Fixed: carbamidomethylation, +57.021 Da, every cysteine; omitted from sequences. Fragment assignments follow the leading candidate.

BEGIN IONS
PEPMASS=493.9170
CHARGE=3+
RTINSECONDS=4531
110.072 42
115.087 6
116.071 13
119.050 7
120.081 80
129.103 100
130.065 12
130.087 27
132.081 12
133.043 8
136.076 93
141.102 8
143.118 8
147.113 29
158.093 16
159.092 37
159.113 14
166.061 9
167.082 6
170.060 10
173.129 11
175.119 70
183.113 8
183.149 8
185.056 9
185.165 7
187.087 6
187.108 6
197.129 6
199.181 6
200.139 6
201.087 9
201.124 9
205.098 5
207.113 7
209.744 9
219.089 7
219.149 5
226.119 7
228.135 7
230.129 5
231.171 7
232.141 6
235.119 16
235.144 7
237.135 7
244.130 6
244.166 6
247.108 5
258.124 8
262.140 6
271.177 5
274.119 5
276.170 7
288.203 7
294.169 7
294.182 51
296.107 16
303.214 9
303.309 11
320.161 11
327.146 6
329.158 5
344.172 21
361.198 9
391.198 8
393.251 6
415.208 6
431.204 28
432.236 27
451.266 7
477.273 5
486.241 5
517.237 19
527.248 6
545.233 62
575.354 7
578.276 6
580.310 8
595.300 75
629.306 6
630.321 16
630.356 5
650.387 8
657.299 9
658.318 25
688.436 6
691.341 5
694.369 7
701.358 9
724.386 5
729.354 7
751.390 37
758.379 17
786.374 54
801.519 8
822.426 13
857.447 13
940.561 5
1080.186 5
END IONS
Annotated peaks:
* 175.12 = y1
* 361.20 = y2
* 432.24 = y3
* 595.30 = y4
* 694.37 = y5
* 751.39 = y6
* 822.43 = y7
* 329.16 = b3
* 545.23 = b5
* 658.32 = b6
* 729.35 = b7
* 786.37 = b8
* 158.09 = y1-NH3
* 344.17 = y2-NH3
* 415.21 = y3-NH3
* 578.28 = y4-NH3
* 517.24 = a5
* 630.32 = a6
* 701.36 = a7
* 758.38 = a8
* 228.14 = internal-AGV
* 320.16 = internal-GVY
* 391.20 = internal-AGVY
* 136.08 = immonium Y
* 159.09 = immonium W
Assignment: GRDSELAGVYAWR, near certain
Chemical formula: C65H98N20O20; Mass error: +1.7 ppm; Intensity explained: 43%; Backbone bonds with an ion: 9 of 12; Protein: Coiled-coil domain containing 187 (Ccdc187, A0A2I3BPI0); Position in protein: 279-291; Species: Mus musculus; Precursor neutral mass: 1478.729 Da

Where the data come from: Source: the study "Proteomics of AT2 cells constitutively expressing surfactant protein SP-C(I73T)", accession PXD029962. organism=Mus musculus. Conditions of this sample: strain: C57BL/6J; material: isolated lung alveolar type 2 cells; genotype: Sftpc I73T knock-in (I73T/CreERT). The proteins underwent trypsin digestion. Which instrument and fragmentation? Q Exactive HF and HCD.